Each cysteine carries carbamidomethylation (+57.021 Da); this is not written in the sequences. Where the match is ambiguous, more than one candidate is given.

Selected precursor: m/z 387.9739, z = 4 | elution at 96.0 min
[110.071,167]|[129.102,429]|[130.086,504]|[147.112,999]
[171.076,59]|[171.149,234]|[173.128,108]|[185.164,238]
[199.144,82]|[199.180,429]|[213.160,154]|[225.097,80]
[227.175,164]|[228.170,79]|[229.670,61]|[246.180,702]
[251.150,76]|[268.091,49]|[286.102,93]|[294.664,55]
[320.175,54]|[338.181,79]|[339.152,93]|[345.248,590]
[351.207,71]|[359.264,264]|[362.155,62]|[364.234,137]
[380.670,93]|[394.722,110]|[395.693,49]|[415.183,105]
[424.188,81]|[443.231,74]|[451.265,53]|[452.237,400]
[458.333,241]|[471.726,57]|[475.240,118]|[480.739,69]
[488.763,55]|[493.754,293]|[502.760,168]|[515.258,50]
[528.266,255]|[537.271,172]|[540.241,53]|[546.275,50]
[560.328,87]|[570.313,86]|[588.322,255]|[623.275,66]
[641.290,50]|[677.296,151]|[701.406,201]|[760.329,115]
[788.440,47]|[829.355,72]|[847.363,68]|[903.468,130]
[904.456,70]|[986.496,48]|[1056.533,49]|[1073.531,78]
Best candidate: ILHSHISDTSIVVK (confidence 70%); or ILHSHISDTSVIVK (confidence 30%)
The fragments do not clearly separate these candidates.
Observed mass: 1547.866 Da
Annotated peaks for the leading candidate:
110.07	imm(H)
129.10	y1-18
130.09	y1-17
147.11	y1
171.15	internal VV-28
173.13	y3^2
185.16	internal IV-28
199.14	internal VV
199.18	a2
213.16	internal IV
225.10	internal HS
227.18	b2
228.17	y2-18
229.67	y4^2
246.18	y2
251.15	internal LH
294.66	b5^2
338.18	internal LHS
345.25	y3
351.21	b6^2
362.16	internal HSH
364.23	b3
394.72	b7^2
443.23	b8-18^2
451.27	b4
452.24	b8^2
458.33	y4
475.24	internal LHSH
493.75	b9-18^2
502.76	b9^2
537.27	b10-18^2
546.28	b10^2
560.33	a5
570.31	b5-18
588.32	b5
701.41	b6
788.44	b7
903.47	b8
986.50	b9-18
1073.53	b10-18

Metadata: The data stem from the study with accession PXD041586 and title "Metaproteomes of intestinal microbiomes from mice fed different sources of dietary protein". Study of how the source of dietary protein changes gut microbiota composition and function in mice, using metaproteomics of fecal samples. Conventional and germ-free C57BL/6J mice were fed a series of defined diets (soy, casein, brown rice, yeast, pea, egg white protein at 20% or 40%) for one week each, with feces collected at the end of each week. Experimental condition: strain: C57BL/6J; material: feces; treatment: 20% casein protein diet. Digestion of the proteins employed trypsin. Acquisition details: instrument Q Exactive HF, fragmentation HCD.